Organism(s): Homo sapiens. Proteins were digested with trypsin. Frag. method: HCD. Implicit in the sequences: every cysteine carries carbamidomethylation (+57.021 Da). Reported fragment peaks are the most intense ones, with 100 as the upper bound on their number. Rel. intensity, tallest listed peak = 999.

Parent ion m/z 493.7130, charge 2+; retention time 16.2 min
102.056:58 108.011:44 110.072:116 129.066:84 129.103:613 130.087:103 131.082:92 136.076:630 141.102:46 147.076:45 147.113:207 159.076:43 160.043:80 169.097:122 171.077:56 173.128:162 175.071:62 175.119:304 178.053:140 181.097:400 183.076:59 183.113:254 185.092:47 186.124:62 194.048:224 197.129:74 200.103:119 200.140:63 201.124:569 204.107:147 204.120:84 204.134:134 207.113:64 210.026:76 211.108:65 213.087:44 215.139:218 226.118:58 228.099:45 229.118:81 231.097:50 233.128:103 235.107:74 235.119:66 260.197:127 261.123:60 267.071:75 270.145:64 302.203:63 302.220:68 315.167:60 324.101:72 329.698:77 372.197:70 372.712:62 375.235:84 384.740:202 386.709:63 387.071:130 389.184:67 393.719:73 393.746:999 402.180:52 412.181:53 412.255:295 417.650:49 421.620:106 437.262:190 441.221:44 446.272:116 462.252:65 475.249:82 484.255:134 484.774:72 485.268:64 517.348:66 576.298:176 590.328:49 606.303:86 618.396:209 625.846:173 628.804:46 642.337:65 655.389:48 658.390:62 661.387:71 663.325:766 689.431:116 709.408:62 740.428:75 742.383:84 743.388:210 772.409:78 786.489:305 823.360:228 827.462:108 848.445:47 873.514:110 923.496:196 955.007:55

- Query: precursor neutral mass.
  It comes to 985.411 Da, via (m/z − 1.00728) × 2.

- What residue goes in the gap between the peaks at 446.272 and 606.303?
  The match is cysteine (C) with carbamidomethylation: gap 160.031, residue mass 160.031.

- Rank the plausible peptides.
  {"YCGCAISR": "confident"}

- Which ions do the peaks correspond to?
  136.076 -> imm(Y) | 175.119 -> y1 | 324.101 -> b2 | 375.235 -> y3 | 412.181 -> y7²⁺ | 446.272 -> y4 | 606.303 -> y5 | 663.325 -> y6 | 823.360 -> y7